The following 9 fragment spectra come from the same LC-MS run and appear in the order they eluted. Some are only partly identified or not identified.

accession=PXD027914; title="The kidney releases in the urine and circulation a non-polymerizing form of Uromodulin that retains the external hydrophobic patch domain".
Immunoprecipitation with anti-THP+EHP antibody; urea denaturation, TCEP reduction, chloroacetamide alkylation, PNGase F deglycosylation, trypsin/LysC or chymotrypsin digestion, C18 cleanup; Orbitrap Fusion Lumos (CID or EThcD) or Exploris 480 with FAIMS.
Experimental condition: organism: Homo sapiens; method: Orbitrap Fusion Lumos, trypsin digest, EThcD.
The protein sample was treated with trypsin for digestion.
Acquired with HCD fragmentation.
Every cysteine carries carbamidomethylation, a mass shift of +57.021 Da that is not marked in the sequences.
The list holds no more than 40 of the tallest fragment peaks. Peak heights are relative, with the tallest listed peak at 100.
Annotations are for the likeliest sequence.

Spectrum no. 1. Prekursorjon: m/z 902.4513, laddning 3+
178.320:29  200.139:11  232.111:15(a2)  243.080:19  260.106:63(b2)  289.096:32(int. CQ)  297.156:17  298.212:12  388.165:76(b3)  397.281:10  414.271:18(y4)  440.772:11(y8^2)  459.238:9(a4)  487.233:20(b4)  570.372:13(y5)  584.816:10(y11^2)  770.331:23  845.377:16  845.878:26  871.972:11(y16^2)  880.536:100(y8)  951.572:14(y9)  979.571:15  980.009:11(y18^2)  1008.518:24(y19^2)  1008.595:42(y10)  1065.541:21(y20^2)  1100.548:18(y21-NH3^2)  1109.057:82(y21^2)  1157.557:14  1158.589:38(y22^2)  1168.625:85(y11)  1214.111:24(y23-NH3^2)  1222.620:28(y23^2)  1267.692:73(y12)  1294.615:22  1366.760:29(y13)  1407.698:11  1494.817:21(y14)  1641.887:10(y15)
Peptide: VCQVSNGSETFQVVCGAPNVRPGLK as its M+2 isotope - firm
Precursor neutral mass: 2704.332 Da (M+2 peak) | Residues whose order the peaks leave open: V1-C2, S8-E9, P18-V20, P22-K25

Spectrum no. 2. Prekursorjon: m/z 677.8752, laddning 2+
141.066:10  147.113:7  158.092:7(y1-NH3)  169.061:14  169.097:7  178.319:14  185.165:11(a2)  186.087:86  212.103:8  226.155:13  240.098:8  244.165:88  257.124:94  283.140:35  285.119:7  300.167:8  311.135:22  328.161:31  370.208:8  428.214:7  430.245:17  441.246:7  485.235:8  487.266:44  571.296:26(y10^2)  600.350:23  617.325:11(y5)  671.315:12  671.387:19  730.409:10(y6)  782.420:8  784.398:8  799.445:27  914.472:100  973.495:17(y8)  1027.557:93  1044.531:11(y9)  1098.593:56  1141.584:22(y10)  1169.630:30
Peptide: VLPANELAELER as its M+1 isotope - good
Precursor neutral mass: 1353.736 Da (M+1 peak) | Residues whose order the peaks leave open: V1-L2, N5-E6, A8-R12

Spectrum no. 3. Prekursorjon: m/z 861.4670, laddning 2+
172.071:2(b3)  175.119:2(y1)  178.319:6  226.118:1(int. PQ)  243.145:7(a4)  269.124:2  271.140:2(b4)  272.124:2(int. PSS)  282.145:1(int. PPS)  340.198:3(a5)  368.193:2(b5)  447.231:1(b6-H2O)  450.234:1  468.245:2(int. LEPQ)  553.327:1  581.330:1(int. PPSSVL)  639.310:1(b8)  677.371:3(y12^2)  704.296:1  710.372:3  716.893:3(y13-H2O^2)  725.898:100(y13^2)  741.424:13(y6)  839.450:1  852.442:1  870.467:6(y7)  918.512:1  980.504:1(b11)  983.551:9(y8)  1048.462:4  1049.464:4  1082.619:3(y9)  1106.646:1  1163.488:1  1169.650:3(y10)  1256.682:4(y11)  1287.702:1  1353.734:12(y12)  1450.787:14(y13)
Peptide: GGGVPPSSVLEPQVLER as its M+1 isotope - firm
Precursor neutral mass: 1720.919 Da (M+1 peak) | Residues whose order the peaks leave open: P12-E16

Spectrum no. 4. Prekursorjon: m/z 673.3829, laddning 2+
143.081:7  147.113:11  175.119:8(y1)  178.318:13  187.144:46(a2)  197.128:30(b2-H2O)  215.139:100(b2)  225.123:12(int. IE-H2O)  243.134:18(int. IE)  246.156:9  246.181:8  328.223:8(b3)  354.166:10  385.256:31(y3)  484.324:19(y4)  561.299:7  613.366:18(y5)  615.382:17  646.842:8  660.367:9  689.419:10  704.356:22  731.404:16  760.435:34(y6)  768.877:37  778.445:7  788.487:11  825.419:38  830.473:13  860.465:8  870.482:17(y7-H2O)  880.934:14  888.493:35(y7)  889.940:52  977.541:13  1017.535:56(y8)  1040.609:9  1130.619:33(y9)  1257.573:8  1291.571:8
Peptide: TLIEQFEVPIR as its M+1 isotope - firm
Precursor neutral mass: 1344.751 Da (M+1 peak) | Residues whose order the peaks leave open: T1-L2, P9-I10

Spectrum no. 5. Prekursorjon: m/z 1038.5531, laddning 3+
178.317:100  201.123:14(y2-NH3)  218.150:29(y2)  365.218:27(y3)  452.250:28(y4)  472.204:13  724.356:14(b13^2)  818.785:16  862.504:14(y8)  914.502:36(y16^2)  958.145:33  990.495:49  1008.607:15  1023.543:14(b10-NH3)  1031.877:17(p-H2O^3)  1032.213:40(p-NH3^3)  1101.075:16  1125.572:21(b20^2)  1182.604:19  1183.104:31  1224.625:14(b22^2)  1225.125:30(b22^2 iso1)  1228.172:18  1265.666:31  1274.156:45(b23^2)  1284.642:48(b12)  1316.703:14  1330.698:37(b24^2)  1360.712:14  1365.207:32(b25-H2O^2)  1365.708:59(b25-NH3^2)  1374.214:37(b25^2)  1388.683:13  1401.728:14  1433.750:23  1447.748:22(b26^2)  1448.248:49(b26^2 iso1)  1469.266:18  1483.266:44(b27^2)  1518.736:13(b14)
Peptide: AGLTAEDLRIEDYAVAYLREPTVLSFAK as its M+2 isotope - good
Precursor neutral mass: 3112.637 Da (M+2 peak) | Residues whose order the peaks leave open: A1-D12, V15-E20, P21-T22

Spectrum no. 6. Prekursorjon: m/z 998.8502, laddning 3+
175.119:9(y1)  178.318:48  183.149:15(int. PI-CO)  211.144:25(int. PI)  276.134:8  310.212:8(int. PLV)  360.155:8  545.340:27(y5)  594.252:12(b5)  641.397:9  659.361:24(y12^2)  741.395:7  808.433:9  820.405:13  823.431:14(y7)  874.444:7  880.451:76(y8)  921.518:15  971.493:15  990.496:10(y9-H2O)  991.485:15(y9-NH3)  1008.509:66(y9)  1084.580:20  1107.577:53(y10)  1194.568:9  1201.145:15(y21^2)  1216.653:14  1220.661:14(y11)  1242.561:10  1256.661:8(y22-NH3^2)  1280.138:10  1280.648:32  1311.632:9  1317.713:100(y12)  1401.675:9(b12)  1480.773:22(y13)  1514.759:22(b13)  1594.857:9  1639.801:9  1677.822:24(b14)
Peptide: YTSNQPIAIHEFLYPLVQGYDSVALR - tentative; or YSTNQPIAIHEFLYPLVQGYDSVALR - speculative
The fragments do not clearly separate these candidates.
Precursor neutral mass: 2993.529 Da

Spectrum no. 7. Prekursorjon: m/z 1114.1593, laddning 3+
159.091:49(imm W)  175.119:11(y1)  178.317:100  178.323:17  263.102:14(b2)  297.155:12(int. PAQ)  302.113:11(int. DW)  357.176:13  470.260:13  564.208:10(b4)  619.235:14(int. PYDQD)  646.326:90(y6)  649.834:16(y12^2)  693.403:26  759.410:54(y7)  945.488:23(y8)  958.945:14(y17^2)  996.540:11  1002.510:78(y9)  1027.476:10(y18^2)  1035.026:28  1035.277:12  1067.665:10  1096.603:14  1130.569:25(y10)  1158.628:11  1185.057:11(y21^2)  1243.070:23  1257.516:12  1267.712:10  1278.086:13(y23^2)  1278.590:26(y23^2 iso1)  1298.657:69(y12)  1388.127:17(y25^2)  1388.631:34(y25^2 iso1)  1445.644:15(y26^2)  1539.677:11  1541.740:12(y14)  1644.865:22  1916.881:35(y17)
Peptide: FDWDGYADAMLHPYDQDPAQGWIGTANQR as its M+2 isotope - firm
Precursor neutral mass: 3339.456 Da (M+2 peak) | Residues whose order the peaks leave open: F1-D2, G5-Y6, A7-D8, A9-L11, P13-D15, Q16-D17, P18-A19, G24-Q28

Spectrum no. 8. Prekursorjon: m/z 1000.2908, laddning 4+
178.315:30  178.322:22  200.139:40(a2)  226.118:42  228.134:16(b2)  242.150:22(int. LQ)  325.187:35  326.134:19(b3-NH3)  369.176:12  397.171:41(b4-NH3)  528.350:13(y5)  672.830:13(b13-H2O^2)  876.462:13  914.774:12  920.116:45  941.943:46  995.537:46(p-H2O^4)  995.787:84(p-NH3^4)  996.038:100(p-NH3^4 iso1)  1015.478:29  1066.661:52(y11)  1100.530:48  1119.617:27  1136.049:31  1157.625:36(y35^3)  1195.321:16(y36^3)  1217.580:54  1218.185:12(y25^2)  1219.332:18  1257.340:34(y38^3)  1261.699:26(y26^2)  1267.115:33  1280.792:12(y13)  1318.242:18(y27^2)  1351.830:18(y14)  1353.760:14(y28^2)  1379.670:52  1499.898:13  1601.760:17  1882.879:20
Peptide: QVDALDAEALQHAISGSDVVISAAHFATLPASAVIGPVKK as its M+1 isotope - good
Precursor neutral mass: 3997.134 Da (M+1 peak) | Residues whose order the peaks leave open: Q1-V2, D3-A4, D6-H12, G16-F26, T28-L29, P30-I35, G36-K40

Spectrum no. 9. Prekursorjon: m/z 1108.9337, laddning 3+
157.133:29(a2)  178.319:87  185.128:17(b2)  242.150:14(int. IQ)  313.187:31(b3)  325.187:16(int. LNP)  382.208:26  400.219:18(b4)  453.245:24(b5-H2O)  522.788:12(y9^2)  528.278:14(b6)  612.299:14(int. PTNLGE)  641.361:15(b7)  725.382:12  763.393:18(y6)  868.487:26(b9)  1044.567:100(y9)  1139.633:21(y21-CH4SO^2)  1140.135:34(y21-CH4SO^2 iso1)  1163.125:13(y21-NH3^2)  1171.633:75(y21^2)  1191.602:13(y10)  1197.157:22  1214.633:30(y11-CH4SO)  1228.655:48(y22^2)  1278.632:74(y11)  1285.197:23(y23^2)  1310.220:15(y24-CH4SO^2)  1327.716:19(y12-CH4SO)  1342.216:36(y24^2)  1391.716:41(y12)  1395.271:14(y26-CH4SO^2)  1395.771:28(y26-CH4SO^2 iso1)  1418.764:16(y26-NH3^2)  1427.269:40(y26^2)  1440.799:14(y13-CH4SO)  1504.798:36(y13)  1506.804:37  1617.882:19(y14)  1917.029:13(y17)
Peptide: AIQSAGLNLNPTNLGELLLISM(+15.99)PALTEETRK as its M+1 isotope - firm
Precursor neutral mass: 3323.779 Da (M+1 peak) | Residues whose order the peaks leave open: A1-I2, P11-L14, G15-L17, P23-L25, T26-K31